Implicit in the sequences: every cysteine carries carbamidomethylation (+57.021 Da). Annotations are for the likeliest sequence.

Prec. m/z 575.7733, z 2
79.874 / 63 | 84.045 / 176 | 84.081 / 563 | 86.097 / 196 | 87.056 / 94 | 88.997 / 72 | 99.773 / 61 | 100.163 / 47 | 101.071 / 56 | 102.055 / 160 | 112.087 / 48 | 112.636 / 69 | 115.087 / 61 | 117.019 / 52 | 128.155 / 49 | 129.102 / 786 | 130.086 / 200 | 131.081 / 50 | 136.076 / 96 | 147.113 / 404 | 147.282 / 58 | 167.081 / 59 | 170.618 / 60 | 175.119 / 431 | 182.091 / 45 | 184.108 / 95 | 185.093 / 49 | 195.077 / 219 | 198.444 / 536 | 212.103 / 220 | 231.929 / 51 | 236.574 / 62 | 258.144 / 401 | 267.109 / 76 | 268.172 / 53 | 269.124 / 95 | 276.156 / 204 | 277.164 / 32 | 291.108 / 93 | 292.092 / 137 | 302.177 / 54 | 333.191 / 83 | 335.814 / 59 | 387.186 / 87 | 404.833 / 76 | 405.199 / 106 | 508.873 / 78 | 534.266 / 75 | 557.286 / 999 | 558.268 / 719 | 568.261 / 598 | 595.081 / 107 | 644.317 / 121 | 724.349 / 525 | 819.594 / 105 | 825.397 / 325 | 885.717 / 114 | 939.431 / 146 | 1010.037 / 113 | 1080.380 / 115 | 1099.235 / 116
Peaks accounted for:
m/z 84.045: imm. E-H2O
m/z 84.081: imm. K-NH3
m/z 87.056: a1+
m/z 102.055: imm. E
m/z 129.102: y1-H2O+
m/z 130.086: y1-NH3+
m/z 136.076: imm. Y
m/z 147.113: y1+
m/z 184.108: a2+
m/z 195.077: b2-NH3+
m/z 212.103: b2+
m/z 258.144: y2-H2O+
m/z 276.156: y2+
m/z 387.186: y3-H2O+
m/z 405.199: y3+
m/z 568.261: y4+
m/z 724.349: y6+
m/z 825.397: y7+
m/z 939.431: y8+
Interpretation: NPNTGVYEEK
Probability correct: 0.99
Modifications: none
Formula: C49H75N13O19
Precursor mass error: +1.6 ppm
Order taken from the database: N1-P2, G5-V6

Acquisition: Species of origin: Schistosoma mansoni. Adult worms perfused from mice at 45 days, fixed in RNAlater, microdissected; sonicated, RapiGest denaturation, reduction/alkylation, trypsin digestion; nano-LC-MS/MS DDA on Q Exactive HF, Orbitrap Fusion (CID/HCD) or Q Exactive (geLC). Sample conditions: material: esophageal fragment; time: adult, 45 days after mouse infection. The proteins were cleaved with trypsin.